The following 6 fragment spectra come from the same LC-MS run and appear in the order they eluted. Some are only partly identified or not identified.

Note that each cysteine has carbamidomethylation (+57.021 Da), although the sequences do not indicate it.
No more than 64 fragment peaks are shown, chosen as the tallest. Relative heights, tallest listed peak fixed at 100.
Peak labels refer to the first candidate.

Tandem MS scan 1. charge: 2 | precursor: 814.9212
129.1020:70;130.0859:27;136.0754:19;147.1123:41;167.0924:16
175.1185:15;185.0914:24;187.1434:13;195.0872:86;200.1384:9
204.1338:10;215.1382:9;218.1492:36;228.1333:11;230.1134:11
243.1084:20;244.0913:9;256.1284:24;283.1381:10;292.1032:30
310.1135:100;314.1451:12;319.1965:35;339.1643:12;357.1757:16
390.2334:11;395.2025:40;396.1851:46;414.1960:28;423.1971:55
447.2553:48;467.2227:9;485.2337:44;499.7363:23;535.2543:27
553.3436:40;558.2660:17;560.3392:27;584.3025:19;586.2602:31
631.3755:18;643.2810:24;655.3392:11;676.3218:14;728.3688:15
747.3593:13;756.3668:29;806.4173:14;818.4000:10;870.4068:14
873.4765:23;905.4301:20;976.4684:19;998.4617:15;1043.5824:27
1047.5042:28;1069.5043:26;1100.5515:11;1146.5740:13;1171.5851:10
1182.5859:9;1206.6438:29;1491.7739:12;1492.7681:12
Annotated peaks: y_1 (147.1123), y_2 (218.1492), y_3 (319.1965), y_4 (390.2334), y_5 (447.2553), y_6 (560.3392), y_7 (631.3755), y_9 (873.4765), y_11 (1043.5824), y_12 (1206.6438), y_15 (1491.7739), b_2 (195.0872), b_3 (310.1135), b_4 (423.1971), b_5 (586.2602), b_6 (643.2810), b_7 (756.3668), b_8 (870.4068), b_9 (998.4617), b_9++ (499.7363), b_10 (1069.5043), b_10++ (535.2543), b_11 (1182.5859), y_1-H2O (129.1020), y_1-NH3 (130.0859), y_2-H2O (200.1384), b_3-H2O (292.1032), a_2 (167.0924), a_4 (395.2025), a_5 (558.2660), a_7 (728.3688), internal IN (228.1333), internal GAT (230.1134), internal NQ (243.1084), internal NQA (314.1451), Imm-Y (136.0754), y_15 13C (1492.7681)
Shortlist:
#1 HGDIYGINQALGATAK, 0.99
Calculated mass: 1627.8318 Da
Cleavages seen: 15 of 15
Neutral mass: 1627.828 Da

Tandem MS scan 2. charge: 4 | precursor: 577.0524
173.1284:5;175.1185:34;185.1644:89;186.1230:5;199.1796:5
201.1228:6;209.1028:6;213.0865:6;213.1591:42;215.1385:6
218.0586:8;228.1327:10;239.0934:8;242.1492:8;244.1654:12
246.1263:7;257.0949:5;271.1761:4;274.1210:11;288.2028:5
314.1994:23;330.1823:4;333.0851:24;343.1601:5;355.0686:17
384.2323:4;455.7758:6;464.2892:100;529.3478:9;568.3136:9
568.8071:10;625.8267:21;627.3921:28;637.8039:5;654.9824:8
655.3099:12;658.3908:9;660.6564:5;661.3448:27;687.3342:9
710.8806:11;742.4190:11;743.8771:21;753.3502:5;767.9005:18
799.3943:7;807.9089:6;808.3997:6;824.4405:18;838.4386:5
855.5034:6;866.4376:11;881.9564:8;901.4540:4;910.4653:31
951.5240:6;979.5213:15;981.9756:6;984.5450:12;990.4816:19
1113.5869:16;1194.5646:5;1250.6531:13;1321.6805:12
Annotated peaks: y_2 (244.1654), y_5 (627.3921), y_5++ (314.1994), y_6 (742.4190), y_7 (855.5034), y_8 (984.5450), y_9 (1113.5869), y_10 (1250.6531), y_10++ (625.8267), y_12++ (710.8806), y_13++ (767.9005), y_14++ (824.4405), y_15++ (881.9564), y_16++ (910.4653), y_17++ (990.4816), y_17+++ (660.6564), b_2 (213.1591), y_16-H2O++ (901.4540), y_17-NH3++ (981.9756), a_2 (185.1644), internal AH (209.1028), internal CG (218.0586), internal LN (228.1327), internal LC-CO (246.1263), internal LC (274.1210), internal CGD (333.0851), internal DLN (343.1601), internal LRN (384.2323)
Shortlist:
#1 LVLCGDLNVAHEEIDLRNPK, 0.99
Calculated mass: 2304.1896 Da
Cleavages seen: 14 of 19
Neutral mass: 2304.180 Da

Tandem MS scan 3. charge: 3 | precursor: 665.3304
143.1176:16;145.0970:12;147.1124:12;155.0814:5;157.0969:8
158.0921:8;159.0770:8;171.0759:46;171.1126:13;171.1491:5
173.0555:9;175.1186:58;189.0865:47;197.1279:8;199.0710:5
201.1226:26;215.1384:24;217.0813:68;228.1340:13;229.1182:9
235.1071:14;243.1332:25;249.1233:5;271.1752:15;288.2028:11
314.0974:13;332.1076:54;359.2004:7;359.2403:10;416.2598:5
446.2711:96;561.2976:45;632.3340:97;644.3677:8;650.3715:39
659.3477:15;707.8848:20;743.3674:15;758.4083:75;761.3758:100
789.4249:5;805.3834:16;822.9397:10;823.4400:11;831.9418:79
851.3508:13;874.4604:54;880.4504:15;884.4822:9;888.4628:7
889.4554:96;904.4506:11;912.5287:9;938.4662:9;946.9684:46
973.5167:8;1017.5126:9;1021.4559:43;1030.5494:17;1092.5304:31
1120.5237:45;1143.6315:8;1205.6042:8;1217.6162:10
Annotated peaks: y_1 (175.1186), y_2 (288.2028), y_3 (359.2403), y_4 (446.2711), y_5 (561.2976), y_6 (632.3340), y_7 (761.3758), y_8 (874.4604), y_10 (1030.5494), y_11 (1143.6315), y_12++ (650.3715), y_13++ (707.8848), y_14++ (758.4083), y_15++ (831.9418), y_16++ (889.4554), y_17++ (946.9684), b_2 (217.0813), b_3 (332.1076), b_7 (851.3508), b_9 (1021.4559), b_10 (1120.5237), y_1-NH3 (158.0921), y_2-NH3 (271.1752), y_7-H2O (743.3674), y_15-H2O++ (822.9397), y_16-H2O++ (880.4504), b_2-H2O (199.0710), b_3-H2O (314.0974), a_2 (189.0865), a_10 (1092.5304), internal LG-CO (143.1176), internal GV (157.0969), internal SA (159.0770), internal LG (171.1126), internal LE-CO (215.1384), internal LE (243.1332), internal FT (249.1233), y_15-H2O++ 13C (823.4400)
Shortlist:
#1 TDDFTDRLGVLEADSAIR, 0.99
Calculated mass: 1992.9752 Da
Cleavages seen: 17 of 17
Neutral mass: 1992.969 Da

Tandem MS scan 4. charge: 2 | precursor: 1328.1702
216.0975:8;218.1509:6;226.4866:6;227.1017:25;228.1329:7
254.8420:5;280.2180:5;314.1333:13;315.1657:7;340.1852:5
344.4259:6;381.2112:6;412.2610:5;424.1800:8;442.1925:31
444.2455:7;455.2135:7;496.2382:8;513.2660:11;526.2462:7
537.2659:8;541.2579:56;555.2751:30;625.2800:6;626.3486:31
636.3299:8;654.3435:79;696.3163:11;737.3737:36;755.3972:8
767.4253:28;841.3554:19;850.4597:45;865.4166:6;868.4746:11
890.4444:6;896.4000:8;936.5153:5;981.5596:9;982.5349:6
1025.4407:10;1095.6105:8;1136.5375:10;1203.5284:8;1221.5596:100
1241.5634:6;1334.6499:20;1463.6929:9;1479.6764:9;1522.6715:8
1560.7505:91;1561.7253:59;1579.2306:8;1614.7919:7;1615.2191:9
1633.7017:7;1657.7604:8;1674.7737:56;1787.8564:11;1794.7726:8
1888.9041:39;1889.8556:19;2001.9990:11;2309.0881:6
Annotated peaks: y_2 (218.1509), y_3 (381.2112), y_4 (496.2382), y_5 (625.2800), y_6 (696.3163), y_8 (896.4000), y_9 (1025.4407), y_11 (1221.5596), y_12 (1334.6499), y_13 (1463.6929), y_14 (1560.7505), y_15 (1674.7737), y_16 (1787.8564), y_17 (1888.9041), y_18 (2001.9990), b_3 (340.1852), b_5 (555.2751), b_6 (654.3435), b_7 (767.4253), b_8 (868.4746), b_9 (981.5596), b_10 (1095.6105), y_15-NH3 (1657.7604), b_5-H2O (537.2659), b_6-H2O (636.3299), b_8-H2O (850.4597), a_6 (626.3486), internal SQ (216.0975), internal PE (227.1017), internal QV (228.1329), internal PES (314.1333), internal SQV (315.1657), internal PESQ (442.1925), internal PVEE (455.2135), internal PVEEA (526.2462), internal PESQV (541.2579)
Shortlist:
#1 IPESQVITINPELPVEEAAEDYAK, 0.99
Calculated mass: 2654.3327 Da
Cleavages seen: 17 of 23
Neutral mass: 2654.326 Da

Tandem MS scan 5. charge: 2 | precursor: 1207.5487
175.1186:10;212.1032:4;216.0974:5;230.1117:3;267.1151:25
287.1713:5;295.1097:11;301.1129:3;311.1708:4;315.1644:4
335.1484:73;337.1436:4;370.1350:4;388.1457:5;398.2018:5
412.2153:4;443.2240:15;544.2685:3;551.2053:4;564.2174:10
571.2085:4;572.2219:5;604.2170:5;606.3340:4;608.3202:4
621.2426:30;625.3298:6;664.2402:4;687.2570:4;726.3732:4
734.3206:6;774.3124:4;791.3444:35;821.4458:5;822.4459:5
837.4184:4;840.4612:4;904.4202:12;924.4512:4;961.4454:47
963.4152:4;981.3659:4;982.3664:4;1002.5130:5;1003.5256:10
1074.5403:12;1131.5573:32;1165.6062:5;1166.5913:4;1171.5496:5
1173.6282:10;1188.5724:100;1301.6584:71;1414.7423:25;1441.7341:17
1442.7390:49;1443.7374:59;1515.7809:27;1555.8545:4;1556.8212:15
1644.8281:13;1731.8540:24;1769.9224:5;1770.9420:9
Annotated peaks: y_1 (175.1186), y_2 (335.1484), y_5 (564.2174), y_6 (621.2426), y_7 (734.3206), y_8 (791.3444), y_9 (904.4202), y_10 (961.4454), y_11 (1074.5403), y_12 (1131.5573), y_13 (1188.5724), y_14 (1301.6584), y_15 (1414.7423), y_16 (1515.7809), y_17 (1644.8281), y_18 (1731.8540), b_2 (295.1097), y_6-NH3 (604.2170), y_8-NH3 (774.3124), y_13-NH3 (1171.5496), b_6-H2O (664.2402), b_9-H2O (981.3659), a_2 (267.1151), internal QS (216.0974), internal DGQ (301.1129), internal SDGQ (388.1457), b_9-H2O 13C (982.3664)
Shortlist:
#1 MYSDGQSETILGGLGLGLGGGDCR at M+1, 0.70
#2 MYSDGQ(deam)SETILGGLGLGLGGGDCR, 0.20
Neutral mass: 2413.083 Da (M+1 peak)

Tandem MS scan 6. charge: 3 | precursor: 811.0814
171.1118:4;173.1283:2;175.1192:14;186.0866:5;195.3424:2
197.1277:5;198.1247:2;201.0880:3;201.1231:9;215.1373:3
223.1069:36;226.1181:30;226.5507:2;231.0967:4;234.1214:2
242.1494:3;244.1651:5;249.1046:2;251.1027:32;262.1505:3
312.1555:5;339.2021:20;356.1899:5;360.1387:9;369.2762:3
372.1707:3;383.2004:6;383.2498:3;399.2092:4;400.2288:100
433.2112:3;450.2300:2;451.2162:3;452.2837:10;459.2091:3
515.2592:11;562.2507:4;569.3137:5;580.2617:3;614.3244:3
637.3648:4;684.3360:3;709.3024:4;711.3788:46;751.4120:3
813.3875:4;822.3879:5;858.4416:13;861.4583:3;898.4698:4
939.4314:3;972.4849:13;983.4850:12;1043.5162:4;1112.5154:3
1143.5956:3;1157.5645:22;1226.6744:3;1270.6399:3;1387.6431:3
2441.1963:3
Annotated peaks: y_1 (175.1192), y_3 (400.2288), y_4 (515.2592), y_5 (614.3244), y_6 (711.3788), y_6++ (356.1899), y_7 (858.4416), y_8 (972.4849), y_9 (1043.5162), y_10 (1157.5645), y_11 (1270.6399), y_15++ (861.4583), b_2 (251.1027), b_4 (451.2162), b_5 (580.2617), b_6 (709.3024), b_7 (822.3879), y_3-NH3 (383.2004), b_4-H2O (433.2112), b_5-H2O (562.2507), a_2 (223.1069), internal VT-CO (173.1283), internal NA (186.0866), internal PV (197.1277), internal PQ-CO (198.1247), internal VT (201.1231), internal PQ (226.1181), internal TE (231.0967), internal QL (242.1494), internal PVD (312.1555), internal LPQ (339.2021), internal TEE (360.1387), internal LPQL (452.2837), internal VTEE (459.2091), internal PQLINA (637.3648)
Shortlist:
#1 SYVTEELPQLINANFPVDPQR at M+1, 0.90
Calculated mass: 2429.2227 Da
Cleavages seen: 15 of 20
Neutral mass: 2430.222 Da (M+1 peak)

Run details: The sample was obtained from Homo sapiens. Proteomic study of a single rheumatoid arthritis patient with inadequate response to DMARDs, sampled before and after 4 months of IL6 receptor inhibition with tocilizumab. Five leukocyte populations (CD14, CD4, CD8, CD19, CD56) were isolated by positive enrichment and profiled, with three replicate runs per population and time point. Ions fragmented via HCD.